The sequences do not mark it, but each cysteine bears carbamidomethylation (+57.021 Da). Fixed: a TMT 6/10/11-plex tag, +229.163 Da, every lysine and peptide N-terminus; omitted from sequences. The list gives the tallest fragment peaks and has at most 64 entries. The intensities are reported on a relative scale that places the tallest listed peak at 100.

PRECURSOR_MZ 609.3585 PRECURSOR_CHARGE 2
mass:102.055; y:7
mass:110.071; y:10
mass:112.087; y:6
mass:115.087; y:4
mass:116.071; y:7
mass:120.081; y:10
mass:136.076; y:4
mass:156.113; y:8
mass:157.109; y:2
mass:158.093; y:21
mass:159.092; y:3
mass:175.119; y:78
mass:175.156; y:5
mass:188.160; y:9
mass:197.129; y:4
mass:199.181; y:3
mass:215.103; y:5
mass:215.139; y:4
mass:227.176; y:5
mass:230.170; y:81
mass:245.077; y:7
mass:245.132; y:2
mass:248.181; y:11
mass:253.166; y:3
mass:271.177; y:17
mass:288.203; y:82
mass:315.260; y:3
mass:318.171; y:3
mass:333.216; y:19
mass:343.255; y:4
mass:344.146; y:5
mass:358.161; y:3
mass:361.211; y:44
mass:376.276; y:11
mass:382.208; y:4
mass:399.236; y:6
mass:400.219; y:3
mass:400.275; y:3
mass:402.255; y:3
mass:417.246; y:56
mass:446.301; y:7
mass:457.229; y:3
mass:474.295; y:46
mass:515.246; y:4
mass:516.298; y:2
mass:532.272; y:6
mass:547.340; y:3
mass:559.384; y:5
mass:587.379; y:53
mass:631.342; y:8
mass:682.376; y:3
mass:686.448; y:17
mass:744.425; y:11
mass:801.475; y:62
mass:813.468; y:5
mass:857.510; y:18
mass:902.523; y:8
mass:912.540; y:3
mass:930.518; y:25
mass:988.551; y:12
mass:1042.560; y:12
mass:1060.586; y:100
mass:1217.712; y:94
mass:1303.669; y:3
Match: MLLVDELR (0.99)
Mods: only the fixed ones | Chemical formula: C51[13C]4H97N12[15N]O15S | Cleavages seen: 7 of 7 | Protein's organism: Homo sapiens | Stretches of unproven order: none
What each peak is: 1217.712 -> p | 288.203 -> y2 | 230.170 -> cleaved tag | 175.119 -> y1 | 801.475 -> b5 | 417.246 -> y3 | 587.379 -> b3 | 474.295 -> b2 | 361.211 -> b1 | 930.518 -> b6 | 158.093 -> y1-NH3 | 333.216 -> a1 | 857.510 -> y7 | 271.177 -> y2-NH3 | 686.448 -> b4 | 744.425 -> y6 | 631.342 -> y5 | 902.523 -> a6 | 245.077 -> int(DE) | 102.055 -> immonium E | 446.301 -> a2 | 112.087 -> immonium R-NH3 | 532.272 -> y4 | 399.236 -> y3-H2O | 559.384 -> a3 | 227.176 -> int(LL) | 344.146 -> int(VDE) | 215.103 -> int(VD) | 515.246 -> y4-NH3 | 199.181 -> int(LL-CO) | 457.229 -> int(LVDE) | 358.161 -> int(DEL) | 400.219 -> y3-NH3 | 157.109 -> y1-H2O

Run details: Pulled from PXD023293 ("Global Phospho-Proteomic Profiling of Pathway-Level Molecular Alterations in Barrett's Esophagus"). The sample was sourced from Homo sapiens. Pilot study mapping proteome and phosphoproteome changes in Barrett's esophagus lesions versus paired adjacent normal squamous tissue and biopsies from non-Barrett's patients. Two cohorts of ten biopsies each (discovery, deeply fractionated; validation, shallow) were TMT-multiplexed, with phosphopeptide enrichment. Sample details: material: esophageal biopsy; multiplexed: Barrett's esophagus, paired adjacent normal and non-Barrett's control biopsies. Protease for the digest: trypsin. Acquisition instrument: Q Exactive HF-X. Processing: isotope clusters collapsed and converted to charge 1; other peaks left as measured.